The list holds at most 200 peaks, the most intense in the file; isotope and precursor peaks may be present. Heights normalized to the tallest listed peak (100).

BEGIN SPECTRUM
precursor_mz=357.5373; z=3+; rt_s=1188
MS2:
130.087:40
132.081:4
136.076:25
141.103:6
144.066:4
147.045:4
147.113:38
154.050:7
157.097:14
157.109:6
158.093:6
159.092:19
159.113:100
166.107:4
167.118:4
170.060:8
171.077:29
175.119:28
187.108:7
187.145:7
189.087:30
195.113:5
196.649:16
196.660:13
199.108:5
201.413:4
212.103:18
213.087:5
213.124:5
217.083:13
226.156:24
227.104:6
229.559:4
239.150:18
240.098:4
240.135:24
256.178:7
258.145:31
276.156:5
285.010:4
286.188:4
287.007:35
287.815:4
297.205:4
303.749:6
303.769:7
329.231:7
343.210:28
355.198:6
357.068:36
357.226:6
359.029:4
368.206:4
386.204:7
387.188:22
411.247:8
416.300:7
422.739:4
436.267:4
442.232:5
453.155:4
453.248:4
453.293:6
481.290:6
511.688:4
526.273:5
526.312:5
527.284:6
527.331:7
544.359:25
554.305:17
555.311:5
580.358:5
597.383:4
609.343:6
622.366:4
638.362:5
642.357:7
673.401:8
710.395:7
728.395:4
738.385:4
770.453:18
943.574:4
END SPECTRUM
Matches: {"SVRPNLQEK": "very strong, 98%"}
Modifications: none; Calculated mass: 1069.5880 Da; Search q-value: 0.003; Residues whose order the peaks leave open: S1-V2, P4-N5, L6-Q7
Peak assignments: 130.087 -> y1-NH3+; 147.113 -> y1+; 159.113 -> a2+; 187.108 -> b2+; 258.145 -> y2-H2O+; 276.156 -> y2+; 343.210 -> b3+; 368.206 -> RPN internal; 386.204 -> y3-H2O+; 387.188 -> y3-NH3+; 453.248 -> PNLQ internal; 481.290 -> RPNL internal; 526.312 -> a5+; 554.305 -> b5+; 555.311 -> b5+ M+1; 728.395 -> y6+
Likely also present: SESPKEPEQLRK (4+), giving 217.083 -> b2+; 416.300 -> y3+; 544.359 -> y4+; 673.401 -> y5+; 770.453 -> y6+

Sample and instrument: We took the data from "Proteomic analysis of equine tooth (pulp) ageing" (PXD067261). In terms of species, the sample is from Equus caballus. Conditions of this sample: material: dental pulp of cheek tooth; extract: guanidine hydrochloride extract. Cleaved with trypsin. The spectra were recorded on Q Exactive HF.